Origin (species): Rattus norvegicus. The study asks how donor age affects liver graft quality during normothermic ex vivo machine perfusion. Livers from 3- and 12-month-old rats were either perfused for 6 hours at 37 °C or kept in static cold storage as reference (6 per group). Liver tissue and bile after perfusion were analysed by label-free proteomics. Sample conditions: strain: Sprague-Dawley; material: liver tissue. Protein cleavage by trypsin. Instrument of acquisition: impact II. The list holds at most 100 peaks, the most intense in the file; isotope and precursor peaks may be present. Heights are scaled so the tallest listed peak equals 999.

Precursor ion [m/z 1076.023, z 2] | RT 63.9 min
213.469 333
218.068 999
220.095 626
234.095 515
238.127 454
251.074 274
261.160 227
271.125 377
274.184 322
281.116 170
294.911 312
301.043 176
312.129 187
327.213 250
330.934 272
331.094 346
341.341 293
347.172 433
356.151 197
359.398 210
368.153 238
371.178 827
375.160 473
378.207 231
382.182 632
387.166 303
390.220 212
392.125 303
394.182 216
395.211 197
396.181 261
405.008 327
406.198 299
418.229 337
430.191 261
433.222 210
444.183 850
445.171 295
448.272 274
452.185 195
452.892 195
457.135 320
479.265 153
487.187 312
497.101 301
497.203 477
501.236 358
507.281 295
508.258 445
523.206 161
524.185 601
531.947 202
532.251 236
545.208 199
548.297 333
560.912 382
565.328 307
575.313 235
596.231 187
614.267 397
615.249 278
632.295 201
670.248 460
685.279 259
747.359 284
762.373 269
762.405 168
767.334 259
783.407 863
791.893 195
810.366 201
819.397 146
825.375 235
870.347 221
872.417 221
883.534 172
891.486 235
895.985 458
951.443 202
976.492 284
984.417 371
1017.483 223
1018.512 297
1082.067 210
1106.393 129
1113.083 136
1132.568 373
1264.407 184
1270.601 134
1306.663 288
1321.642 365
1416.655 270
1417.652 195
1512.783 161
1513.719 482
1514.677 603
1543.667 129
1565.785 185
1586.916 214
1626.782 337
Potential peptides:
#1 FLYTIPNGNNPTGNSLTGDR | 90%
PTMs: none
Chemical formula: C93H143N27O32
Calculated mass: 2150.0392 Da
Explained intensity: 8%
Bonds covered: 8 of 19
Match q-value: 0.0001
From protein: Kynurenine/alpha-aminoadipate aminotransferase, mitochondrial (Aadat, Q64602)
Protein positions: 193-212
Taxon: Rattus norvegicus
Stretches of unproven order: F1-L2, Y3-T4, N7-N10, P11-T12, N14-T17, G18-R20
Peak identities:
m/z 261.160: b2
m/z 347.172: y3
m/z 762.373: y7
m/z 819.397: y8
m/z 1017.483: y10
m/z 1416.655: y14
m/z 1417.652: y14 isotope
m/z 1513.719: y15
m/z 1626.782: y16